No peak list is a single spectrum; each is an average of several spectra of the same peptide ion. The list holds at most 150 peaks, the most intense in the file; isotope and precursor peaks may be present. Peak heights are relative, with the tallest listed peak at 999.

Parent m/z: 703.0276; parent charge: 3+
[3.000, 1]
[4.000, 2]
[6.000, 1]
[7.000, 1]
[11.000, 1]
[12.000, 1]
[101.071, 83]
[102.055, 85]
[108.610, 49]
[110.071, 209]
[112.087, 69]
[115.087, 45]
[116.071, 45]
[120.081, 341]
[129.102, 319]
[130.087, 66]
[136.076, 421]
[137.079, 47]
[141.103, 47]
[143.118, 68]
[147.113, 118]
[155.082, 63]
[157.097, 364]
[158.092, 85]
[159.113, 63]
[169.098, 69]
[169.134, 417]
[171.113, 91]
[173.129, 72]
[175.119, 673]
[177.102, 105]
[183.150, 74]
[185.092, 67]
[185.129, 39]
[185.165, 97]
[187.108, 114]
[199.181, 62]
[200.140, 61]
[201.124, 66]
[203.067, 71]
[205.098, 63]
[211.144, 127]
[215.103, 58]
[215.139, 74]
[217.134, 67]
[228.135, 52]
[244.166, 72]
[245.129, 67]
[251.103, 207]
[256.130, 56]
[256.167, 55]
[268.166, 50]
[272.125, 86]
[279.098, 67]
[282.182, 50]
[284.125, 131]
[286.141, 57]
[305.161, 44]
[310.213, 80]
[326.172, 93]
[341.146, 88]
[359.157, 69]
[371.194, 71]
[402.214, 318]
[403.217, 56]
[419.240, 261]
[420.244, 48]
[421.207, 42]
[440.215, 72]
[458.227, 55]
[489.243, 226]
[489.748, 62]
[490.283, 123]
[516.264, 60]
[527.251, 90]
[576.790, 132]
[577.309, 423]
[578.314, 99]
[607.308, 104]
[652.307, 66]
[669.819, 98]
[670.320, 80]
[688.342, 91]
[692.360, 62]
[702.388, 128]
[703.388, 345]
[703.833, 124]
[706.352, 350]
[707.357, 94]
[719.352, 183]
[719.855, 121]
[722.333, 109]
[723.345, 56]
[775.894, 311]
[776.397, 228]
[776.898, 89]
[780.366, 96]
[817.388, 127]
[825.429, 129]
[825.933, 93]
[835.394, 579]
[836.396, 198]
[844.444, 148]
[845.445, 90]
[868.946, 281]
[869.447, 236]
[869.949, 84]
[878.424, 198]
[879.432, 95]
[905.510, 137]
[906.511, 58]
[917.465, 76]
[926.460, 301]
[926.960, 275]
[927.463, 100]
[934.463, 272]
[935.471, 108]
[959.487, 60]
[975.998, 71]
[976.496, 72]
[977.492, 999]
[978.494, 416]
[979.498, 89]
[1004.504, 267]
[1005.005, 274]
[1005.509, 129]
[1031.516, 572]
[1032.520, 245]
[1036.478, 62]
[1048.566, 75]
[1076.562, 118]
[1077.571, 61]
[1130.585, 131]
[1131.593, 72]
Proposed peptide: VGVDSVLVADVPVEESAPFR with a sodium ion in place of a proton (+21.982 Da) (unlocalised) (near certain)
Protein's organism: Escherichia coli
Labelled peaks: imm. E = 102.055, imm. R-NH3 = 112.087, imm. F = 120.081, a2 = 129.102, internal-AP-CO = 141.103, internal-VA-CO = 143.118, b2 = 157.097, y1-NH3 = 158.092, internal-SV-CO = 159.113, internal-AP = 169.098, internal-VA = 171.113, y1 = 175.119, internal-SV = 187.108, internal-DS = 203.067, internal-VD = 215.103, internal-PF-CO = 217.134, internal-PF = 245.129, internal-SAP = 256.130, b3 = 256.167, internal-GVD = 272.125, y2-NH3 = 305.161, internal-PVE = 326.172, internal-GVDS = 359.157, b4 = 371.194, y3-NH3 = 402.214, y3-NH3 13C = 403.217, y3 = 419.240, y3 13C = 420.244, internal-LVAD(+21.98) = 421.207, b5-H2O = 440.215, b5 = 458.227, y9^2 = 516.264, y5 = 577.309, y5 13C = 578.314, y12^2 = 669.819, y12^2 13C = 670.320, y6-H2O = 688.342, y6 = 706.352, y6 13C = 707.357, y13^2 = 719.352, y13^2 13C = 719.855, y14^2 = 775.894, y14^2 13C = 776.397, y14^2 13C2 = 776.898, y7-H2O = 817.388, y15^2 = 825.429, y15^2 13C = 825.933, y7 = 835.394, y7 13C = 836.396, y16^2 = 868.946, y16^2 13C = 869.447, y16^2 13C2 = 869.949, y17^2 = 926.460, y17^2 13C = 926.960, y17^2 13C2 = 927.463, y8 = 934.463, y8 13C = 935.471, b10-H2O = 959.487, y18^2 = 975.998, y18^2 13C = 976.496, b10 = 977.492, b10 13C = 978.494, b10 13C2 = 979.498, y19^2 = 1004.504, y19^2 13C = 1005.005, y19^2 13C2 = 1005.509, y9 = 1031.516, y9 13C = 1032.520, a11 = 1048.566, b11 = 1076.562, b11 13C = 1077.571, y10 = 1130.585, y10 13C = 1131.593

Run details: The sample material stems from Escherichia coli. Fragmentation by HCD.